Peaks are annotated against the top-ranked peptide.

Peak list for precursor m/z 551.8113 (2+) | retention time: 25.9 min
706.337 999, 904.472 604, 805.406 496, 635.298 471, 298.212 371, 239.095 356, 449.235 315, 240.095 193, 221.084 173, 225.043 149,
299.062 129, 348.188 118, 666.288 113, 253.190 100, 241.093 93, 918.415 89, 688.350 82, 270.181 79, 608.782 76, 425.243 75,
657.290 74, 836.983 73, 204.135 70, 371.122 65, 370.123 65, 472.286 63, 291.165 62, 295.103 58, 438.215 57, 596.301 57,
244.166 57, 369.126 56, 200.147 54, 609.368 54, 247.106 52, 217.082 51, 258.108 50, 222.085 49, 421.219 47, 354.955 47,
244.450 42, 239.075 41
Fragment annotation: 204.135 [y2], 291.165 [y3], 348.188 [y4], 449.235 [y5], 635.298 [y7], 706.337 [y8], 805.406 [y9], 904.472 [y10], 298.212 [b3], 258.108 [internal AGE], 270.181 [internal VVA]
Putative peptide: VVVVAGETGSGK, 99%
Precursor mass error: +4.6 ppm
Intensity explained: 57%
Backbone bonds with an ion: 8 of 11
From protein: ATP-dependent RNA helicase DHX29 (DHX29, Q7Z478)
Order taken from the database: G6-E7, G11-K12

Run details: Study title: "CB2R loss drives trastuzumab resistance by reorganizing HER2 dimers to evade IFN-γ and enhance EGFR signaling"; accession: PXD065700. Sample source (organism): Homo sapiens. Sample details: strain: HEK293T; material: cells; genotype: HER2 overexpression. Protease: trypsin. Fragmentation: HCD; instrument: Q Exactive.